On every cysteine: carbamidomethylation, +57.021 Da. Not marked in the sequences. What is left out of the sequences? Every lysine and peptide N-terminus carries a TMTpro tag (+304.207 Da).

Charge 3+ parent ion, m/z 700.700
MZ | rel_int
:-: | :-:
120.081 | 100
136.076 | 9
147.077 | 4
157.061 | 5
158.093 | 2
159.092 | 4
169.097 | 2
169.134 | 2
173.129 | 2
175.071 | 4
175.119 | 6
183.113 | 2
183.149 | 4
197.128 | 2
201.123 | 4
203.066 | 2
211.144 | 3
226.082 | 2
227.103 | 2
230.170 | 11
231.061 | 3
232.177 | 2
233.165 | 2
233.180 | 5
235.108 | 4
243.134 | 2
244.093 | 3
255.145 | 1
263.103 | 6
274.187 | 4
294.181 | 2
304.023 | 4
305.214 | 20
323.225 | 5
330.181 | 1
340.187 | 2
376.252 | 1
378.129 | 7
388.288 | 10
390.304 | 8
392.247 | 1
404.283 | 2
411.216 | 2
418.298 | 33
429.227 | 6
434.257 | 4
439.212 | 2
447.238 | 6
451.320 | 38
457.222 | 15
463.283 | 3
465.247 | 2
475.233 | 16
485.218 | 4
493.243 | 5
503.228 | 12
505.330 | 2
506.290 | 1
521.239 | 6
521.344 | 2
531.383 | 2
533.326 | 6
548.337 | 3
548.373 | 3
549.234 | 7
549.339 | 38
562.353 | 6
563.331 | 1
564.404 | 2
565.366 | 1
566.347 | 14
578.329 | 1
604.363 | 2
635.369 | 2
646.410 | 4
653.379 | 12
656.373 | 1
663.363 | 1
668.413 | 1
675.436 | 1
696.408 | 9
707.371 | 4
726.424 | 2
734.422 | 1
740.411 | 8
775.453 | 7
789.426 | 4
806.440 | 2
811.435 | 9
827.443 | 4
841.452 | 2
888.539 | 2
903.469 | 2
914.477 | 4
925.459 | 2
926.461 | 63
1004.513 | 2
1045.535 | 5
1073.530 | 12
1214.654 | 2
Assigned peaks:
- F immonium, 120.08
- b5, 926.46
- b2, 549.34
- y1, 451.32
- b1, 418.30
- cleaved tag, 305.21
- y2, 566.35
- y3, 653.38
- b6, 1073.53
- b4, 811.44
- b3, 696.41
- y4, 740.41
- a1, 390.30
- internal-FN(+0.98)D, 378.13
- internal-FN(+0.98), 263.10
- a6, 1045.54
- internal-SS-H2O, 157.06
- y6, 914.48
- internal-SS, 175.07
- y5, 827.44
- internal-SS-CO, 147.08
- internal-FN(+0.98)-CO, 235.11
- internal-LS, 201.12
- y2-H2O, 548.34
- internal-N(+0.98)D, 231.06
- internal-LS-H2O, 183.11
- internal-SD, 203.07
- internal-LS-CO, 173.13
- a2, 521.34
- y3-H2O, 635.37
- a3, 668.41
Sequences that fit: {"LMFN(+0.98)DFLSSSSDK": "near certain"}
Modified residues: deamidation on N4
Formula: C81[13C]14H148N16[15N]4O30S
Theoretical neutral mass: 2099.0742 Da
Explained intensity: 63%

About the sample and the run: Species: Rattus norvegicus. Male Wistar rats were fed the direct thyroid toxicant propylthiouracil or the indirect toxicant phenytoin at two doses for 2 or 4 weeks, or 4 weeks plus 2 weeks recovery, with vehicle-diet controls, to study thyroid toxicity by multi-omics. Liver and thyroid proteomes were measured in TMTpro 16-plex mixes, each combining treatment groups, controls and a pooled reference. The runs here are the two fractions of one liver TMT mix. The sample: strain: Wistar (RjHan:WI), male; material: liver; fraction: 2. Protease used: trypsin. The fragmentation method was HCD, and the measurements were made on Q Exactive HF.